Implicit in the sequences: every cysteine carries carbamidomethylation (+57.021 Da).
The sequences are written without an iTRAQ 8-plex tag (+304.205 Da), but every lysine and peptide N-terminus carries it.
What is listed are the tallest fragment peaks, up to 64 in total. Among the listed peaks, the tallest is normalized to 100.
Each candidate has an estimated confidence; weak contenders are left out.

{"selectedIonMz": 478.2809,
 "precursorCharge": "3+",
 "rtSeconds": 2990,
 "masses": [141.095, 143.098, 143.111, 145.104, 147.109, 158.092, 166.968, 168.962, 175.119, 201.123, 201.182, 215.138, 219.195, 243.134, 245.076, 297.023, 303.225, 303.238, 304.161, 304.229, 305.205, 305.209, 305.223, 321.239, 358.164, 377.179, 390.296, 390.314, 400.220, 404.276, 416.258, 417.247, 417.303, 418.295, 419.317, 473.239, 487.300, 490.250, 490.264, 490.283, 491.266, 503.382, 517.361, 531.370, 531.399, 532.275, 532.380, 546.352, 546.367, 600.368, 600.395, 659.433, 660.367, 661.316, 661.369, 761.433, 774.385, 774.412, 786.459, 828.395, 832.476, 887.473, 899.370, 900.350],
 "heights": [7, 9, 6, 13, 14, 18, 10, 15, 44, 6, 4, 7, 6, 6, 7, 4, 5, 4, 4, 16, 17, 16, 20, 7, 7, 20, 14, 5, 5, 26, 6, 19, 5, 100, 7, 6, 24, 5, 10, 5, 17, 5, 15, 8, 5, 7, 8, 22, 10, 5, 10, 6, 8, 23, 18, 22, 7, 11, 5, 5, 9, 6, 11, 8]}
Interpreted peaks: y1 +R at 175.12; y2 +E at 304.16; y3 +L at 417.25; y4 +D at 532.28; y5 +E at 661.32; y6 +L at 774.41; y7 +L at 887.47; b1 +L at 418.30; b2 +Q at 546.35; b3 +L at 659.43; y1-NH3 at 158.09; y3-NH3 at 400.22; a1 at 390.30; int LED at 358.16
Ranking:
1) LQLLEDLER 99%
Modifications: only the fixed ones
Molecular formula: C56[13C]7H109N16[15N]O20
Bonds covered: 8 of 8
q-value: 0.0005
Species: Mus musculus
Precursor neutral mass: 1431.821 Da
Probable second peptide in the scan: VLEDALAAIGR/3 at m/z 477.95, with y4 at 416.26; y5 at 487.30; b2 at 517.36; b4 at 761.43; b5 at 832.48

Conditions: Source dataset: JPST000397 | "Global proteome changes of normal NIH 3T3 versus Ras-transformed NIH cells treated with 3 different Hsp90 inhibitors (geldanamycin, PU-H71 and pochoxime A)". Sampled organism(s): Mus musculus. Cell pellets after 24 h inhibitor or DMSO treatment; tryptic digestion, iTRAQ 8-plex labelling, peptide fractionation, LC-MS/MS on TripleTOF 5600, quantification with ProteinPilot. The proteins had been digested by trypsin. The instrument used was TripleTOF 5600.